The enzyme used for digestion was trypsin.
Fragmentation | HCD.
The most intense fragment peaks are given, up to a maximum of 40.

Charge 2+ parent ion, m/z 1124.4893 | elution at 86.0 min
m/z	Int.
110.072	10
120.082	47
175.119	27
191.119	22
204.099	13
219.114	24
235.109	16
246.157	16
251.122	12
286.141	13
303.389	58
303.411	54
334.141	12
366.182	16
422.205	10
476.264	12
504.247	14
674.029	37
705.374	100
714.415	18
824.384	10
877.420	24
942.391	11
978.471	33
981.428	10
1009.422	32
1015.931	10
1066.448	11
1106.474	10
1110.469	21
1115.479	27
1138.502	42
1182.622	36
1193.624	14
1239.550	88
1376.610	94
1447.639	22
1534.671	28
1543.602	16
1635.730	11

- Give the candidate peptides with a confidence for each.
    AFFSC(+57.02)TSAHTC(+57.02)TGDGTAMVAR, 99%

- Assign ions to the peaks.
  110.07 (immonium H), 120.08 (immonium F), 175.12 (y1), 191.12 (a2), 219.11 (b2), 235.11 (int. FS), 246.16 (y2), 366.18 (b3), 476.26 (y4), 705.37 (y7), 877.42 (y9), 978.47 (y10), 981.43 (a9), 1009.42 (b9), 1110.47 (b10), 1115.48 (p-H2O(2+)), 1138.50 (y11), 1239.55 (y12), 1376.61 (y13), 1447.64 (y14), 1534.67 (y15), 1543.60 (b14), 1635.73 (y16)

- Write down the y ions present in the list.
  y1, y2, y4, y7, y9, y10, y11, y12, y13, y14, y15 and y16.

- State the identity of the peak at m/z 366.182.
  Ion b3 is the peak at m/z 366.182: the first 3 residues (AFF), charge 1+.

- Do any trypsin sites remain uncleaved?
  Missed cleavages: none.

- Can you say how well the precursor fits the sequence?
  The m/z should be 1124.4826 in theory, so the error is +5.9 ppm.